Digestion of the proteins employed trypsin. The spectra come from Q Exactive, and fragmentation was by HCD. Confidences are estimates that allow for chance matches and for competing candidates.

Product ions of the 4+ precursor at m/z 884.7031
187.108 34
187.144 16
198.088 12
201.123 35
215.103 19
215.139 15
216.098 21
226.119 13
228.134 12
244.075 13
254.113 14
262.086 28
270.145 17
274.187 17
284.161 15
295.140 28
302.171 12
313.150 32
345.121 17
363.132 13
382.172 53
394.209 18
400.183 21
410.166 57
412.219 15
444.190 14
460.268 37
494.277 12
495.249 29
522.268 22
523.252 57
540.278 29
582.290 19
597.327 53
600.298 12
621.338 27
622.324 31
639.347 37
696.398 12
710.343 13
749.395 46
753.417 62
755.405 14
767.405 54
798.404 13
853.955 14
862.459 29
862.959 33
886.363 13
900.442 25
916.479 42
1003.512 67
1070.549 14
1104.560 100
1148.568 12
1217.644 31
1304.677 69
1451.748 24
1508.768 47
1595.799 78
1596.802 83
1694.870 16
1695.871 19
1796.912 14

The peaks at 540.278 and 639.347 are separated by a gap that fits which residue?
The gap comes to 99.069. The residue that fits is valine (V), residue mass 99.068.

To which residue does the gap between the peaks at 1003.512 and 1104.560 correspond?
Measured gap 101.048 versus residue mass 101.048: a match to threonine (T).

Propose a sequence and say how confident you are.
QSGPGLVQPSQSLSITC[Carbamidomethyl]TVSGFSLTSYGVHWVR
Confidence: 99%
Could also be: n/a

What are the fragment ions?
187.11 VS internal, 187.14 IT-CO internal, 198.09 b2-H2O, 201.12 SL internal, 215.14 IT internal, 216.10 b2, 226.12 QP internal, 228.13 VQ internal, 244.08 TC[Carbamidomethyl]-H2O internal, 262.09 TC[Carbamidomethyl] internal, 274.19 y2, 284.16 SIT-H2O internal, 295.14 QPS-H2O internal, 302.17 SIT internal, 313.15 QPS internal, 345.12 TC[Carbamidomethyl]T-H2O internal, 363.13 TC[Carbamidomethyl]T internal, 400.18 PSQS internal, 410.17 b5-NH3, 412.22 VQPS internal, 460.27 y3, 522.27 b6-H2O, 523.25 b6-NH3, 540.28 b6, 597.33 y4, 600.30 PSQSLS internal, 621.34 b7-H2O, 622.32 b7-NH3, 639.35 b7, 696.40 y5, 749.40 b8-H2O, 753.42 y6, 767.41 b8, 798.40 y14++, 916.48 y7, 1003.51 y8, 1104.56 y9, 1148.57 b12-H2O, 1217.64 y10, 1304.68 y11, 1451.75 y12, 1508.77 y13, 1595.80 y14, 1596.80 y14 isotope, 1694.87 y15, 1695.87 y15 isotope